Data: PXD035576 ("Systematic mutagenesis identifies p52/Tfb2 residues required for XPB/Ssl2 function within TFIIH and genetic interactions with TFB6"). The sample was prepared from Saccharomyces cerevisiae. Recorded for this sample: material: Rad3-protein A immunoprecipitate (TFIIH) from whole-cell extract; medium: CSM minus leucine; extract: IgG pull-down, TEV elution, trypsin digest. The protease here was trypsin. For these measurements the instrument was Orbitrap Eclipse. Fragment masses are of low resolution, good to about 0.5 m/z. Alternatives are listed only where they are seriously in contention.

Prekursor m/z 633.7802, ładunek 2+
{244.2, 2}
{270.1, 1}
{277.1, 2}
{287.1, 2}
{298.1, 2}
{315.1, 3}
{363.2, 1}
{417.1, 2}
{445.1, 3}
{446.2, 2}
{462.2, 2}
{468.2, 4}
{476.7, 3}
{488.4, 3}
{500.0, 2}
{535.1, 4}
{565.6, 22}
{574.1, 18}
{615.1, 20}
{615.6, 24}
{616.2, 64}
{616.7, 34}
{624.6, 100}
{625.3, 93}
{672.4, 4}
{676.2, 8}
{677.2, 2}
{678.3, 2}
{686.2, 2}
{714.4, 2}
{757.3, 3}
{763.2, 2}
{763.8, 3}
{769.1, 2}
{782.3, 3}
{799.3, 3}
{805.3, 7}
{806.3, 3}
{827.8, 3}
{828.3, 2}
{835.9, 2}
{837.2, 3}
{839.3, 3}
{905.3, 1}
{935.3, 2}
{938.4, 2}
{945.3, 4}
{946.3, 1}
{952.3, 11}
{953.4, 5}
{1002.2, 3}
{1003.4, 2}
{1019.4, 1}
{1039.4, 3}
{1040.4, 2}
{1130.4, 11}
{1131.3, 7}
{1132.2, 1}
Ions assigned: 315.1 -> b2 | 445.1 -> b3-NH3 | 462.2 -> b3 | 468.2 -> y4 | 476.7 -> y8^2 | 565.6 -> b9-NH3^2 or b9-H2O^2 | 574.1 -> b4-NH3 | 624.6 -> parent-H2O^2 | 676.2 -> y6 | 677.2 -> y6 M+1 | 782.3 -> b6-NH3 | 799.3 -> b6 | 805.3 -> y7 | 806.3 -> y7 M+1 | 945.3 -> b7-NH3 | 946.3 -> b7-NH3 M+1 | 952.3 -> y8 | 953.4 -> y8 M+1 | 1130.4 -> b9-NH3 | 1131.3 -> b9-NH3 M+1
Plausible peptides:
#1 QWFEAHYGQT: 99%
Modified residues: none
Monoisotopic mass: 1265.5465 Da
Precursor mass error: -0.5 ppm
Bonds covered: 4 of 9
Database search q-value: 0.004
Neutral mass: 1265.546 Da